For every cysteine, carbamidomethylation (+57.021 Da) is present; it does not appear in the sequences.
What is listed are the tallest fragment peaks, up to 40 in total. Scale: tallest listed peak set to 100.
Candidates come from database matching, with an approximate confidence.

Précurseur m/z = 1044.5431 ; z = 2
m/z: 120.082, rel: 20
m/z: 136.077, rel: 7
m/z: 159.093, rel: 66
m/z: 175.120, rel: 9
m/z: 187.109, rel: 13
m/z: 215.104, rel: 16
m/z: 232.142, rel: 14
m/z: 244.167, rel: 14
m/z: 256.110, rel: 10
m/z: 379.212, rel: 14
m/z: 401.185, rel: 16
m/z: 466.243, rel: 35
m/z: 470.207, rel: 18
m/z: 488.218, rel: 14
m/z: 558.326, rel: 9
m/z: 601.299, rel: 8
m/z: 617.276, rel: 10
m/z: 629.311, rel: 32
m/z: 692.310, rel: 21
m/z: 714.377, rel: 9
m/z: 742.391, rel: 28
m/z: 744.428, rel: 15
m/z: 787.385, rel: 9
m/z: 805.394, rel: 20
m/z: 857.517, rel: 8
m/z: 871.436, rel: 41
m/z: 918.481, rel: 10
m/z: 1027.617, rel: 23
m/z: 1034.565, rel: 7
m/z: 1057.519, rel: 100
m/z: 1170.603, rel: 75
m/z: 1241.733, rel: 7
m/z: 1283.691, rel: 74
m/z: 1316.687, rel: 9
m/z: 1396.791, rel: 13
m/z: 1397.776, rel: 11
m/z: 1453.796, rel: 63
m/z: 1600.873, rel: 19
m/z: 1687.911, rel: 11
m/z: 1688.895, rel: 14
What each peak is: y1 +R (175.120), y2 +G (232.142), y3 +F (379.212), y4 +S (466.243), y5 +Y (629.311), y6 +I (742.391), y7 +E (871.436), y8 +W (1057.519), y9 +L (1170.603), y10 +L (1283.691), y12 +GI (1453.796), y13 +F (1600.873), y14 +S (1687.911), b2 +DV (215.104), b3 +W (401.185), b4 +S (488.218), b6 +FG (692.310), b7 +I (805.394), b8 +L (918.481), b4-H2O (470.207), b5-H2O (617.276), b7-H2O (787.385), a2 (187.109), imm(F) (120.082), imm(Y) (136.077), imm(W) (159.093)
First choice: DVWSFGILLWEIYSFGR, 99%
Formula: C103H142N22O25
Precursor error: +9.6 ppm
Matched intensity: 83%
Cleavages seen: 15 of 16
Protein's organism: Homo sapiens
Stretches of unproven order: D1-V2

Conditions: In terms of species, the sample is from Homo sapiens. Peptide fragmentation: HCD.